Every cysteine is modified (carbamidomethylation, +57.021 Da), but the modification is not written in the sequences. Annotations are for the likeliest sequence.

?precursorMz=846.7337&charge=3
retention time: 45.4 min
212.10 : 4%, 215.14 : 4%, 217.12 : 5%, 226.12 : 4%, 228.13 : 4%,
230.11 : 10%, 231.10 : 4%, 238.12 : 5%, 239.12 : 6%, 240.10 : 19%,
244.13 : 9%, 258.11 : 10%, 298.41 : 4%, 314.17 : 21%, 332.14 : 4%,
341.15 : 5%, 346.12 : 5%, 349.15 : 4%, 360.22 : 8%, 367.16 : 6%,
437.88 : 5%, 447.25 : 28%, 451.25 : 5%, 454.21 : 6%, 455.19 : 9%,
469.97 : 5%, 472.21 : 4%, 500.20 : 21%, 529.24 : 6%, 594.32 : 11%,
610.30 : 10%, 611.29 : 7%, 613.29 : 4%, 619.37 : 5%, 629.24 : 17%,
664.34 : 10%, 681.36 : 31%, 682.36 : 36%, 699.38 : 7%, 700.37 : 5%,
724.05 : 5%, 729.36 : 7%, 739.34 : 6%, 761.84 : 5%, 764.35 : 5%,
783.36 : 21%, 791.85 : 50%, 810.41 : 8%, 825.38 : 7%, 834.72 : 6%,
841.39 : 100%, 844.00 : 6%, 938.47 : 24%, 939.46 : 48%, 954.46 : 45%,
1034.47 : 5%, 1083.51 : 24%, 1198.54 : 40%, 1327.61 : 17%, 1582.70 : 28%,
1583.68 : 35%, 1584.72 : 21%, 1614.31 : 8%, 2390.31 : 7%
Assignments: 360.22 [y4] | 447.25 [y5] | 594.32 [y6] | 681.36 [y7] | 841.39 [y8] | 954.46 [y9] | 1083.51 [y10] | 1198.54 [y11] | 1582.70 [y15] | 791.85 [y15(2+)] | 1034.47 [y19(2+)] | 1584.72 [b14] | 228.13 [QV internal] | 231.10 [TE internal] | 346.12 [TED internal] | 349.15 [FSGG internal] | 500.20 [PGTED internal] | 629.24 [PGTEDE internal]
Assignment: DQVKVKQ[+0.9840]EPGTEDEICSFSGGVK
Match probability: 0.50
Also possible: DQ[+0.9840]VKVKQEPGTEDEICSFSGGVK, probability 0.35
These differ only in where the modification sits.
Protein: E3 ubiquitin-protein ligase TRIM33 (TRIM33, Q9UPN9); Residues: 771-793; Precursor neutral mass: 2537.179 Da

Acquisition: The sample was obtained from Homo sapiens. The method of fragmentation was HCD.